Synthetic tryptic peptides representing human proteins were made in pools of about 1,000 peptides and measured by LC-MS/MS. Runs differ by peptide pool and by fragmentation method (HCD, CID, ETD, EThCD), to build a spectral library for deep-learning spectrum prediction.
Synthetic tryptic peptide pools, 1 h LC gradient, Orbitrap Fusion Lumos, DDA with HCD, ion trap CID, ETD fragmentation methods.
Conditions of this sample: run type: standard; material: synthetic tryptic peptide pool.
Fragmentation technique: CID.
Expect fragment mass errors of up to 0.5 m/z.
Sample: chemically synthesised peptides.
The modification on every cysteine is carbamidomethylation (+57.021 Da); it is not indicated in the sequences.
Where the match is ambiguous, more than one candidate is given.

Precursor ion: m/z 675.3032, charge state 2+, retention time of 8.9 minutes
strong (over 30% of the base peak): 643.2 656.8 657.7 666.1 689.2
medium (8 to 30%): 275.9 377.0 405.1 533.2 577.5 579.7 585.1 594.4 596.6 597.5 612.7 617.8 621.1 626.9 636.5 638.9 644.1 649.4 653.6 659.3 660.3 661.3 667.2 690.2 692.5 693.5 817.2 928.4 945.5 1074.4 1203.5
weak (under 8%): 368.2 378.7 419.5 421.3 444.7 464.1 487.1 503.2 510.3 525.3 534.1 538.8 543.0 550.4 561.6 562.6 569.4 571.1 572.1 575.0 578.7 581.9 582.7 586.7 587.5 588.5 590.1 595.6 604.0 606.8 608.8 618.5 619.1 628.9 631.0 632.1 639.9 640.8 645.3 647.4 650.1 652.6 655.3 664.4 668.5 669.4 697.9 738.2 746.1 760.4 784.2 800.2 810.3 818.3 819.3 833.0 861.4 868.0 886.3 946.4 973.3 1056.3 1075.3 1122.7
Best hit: M[Oxidation]QEQQPQSTEK [0.99]
Modified residues: oxidation on M1
Calculated mass: 1348.5929 Da
Precursor mass error: -0.8 ppm
Backbone bonds with an ion: 6 of 10
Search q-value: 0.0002
Residues the ladder does not order: M1-E3, P6-Q7, T9-E10
Matched peaks: b2 or y2 = 275.9; y3 or a3 = 377.0; b3 = 405.1; y4 = 464.1; b4 = 533.2; b5-H2O = 643.2; b5 = 661.3; parent-H2O²⁺ = 666.1; y6 = 689.2; y6 iso1 = 690.2; y7 = 817.2; y7 iso1 = 818.3; b7 = 886.3; y8 = 945.5; y8 iso1 = 946.4; b8 = 973.3; y9 or b9 = 1074.4; b10 = 1203.5